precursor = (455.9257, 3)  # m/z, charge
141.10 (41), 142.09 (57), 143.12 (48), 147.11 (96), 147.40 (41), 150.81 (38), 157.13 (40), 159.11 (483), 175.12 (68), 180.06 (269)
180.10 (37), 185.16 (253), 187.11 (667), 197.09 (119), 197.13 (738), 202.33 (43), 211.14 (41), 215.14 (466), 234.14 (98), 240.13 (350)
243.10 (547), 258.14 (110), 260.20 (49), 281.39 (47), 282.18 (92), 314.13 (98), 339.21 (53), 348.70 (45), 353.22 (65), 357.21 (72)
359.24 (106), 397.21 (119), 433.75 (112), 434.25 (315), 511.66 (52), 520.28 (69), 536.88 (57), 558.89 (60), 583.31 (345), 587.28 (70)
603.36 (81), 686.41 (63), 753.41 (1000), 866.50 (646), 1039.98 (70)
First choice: EIASVLGIK[+58.0055]YSK 75%
Precursor neutral mass: 1364.755 Da
Assigned peaks: 147.11 y1, 215.14 a2, 234.14 y2, 240.13 internal ASV-H2O, 258.14 internal ASV, 348.70 y5^2, 357.21 internal GIK[+58.0055], 397.21 y3, 433.75 y7^2, 583.31 y4, 753.41 y6, 866.50 y7

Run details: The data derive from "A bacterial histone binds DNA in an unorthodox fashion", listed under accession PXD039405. Recorded for this sample: organism: Bdellovibrio bacteriovorus; material: cells; extract: whole cell extract; method: Q Exactive, HCD, 120 min gradient. Digestion was done with trypsin. Ion dissociation was performed by HCD.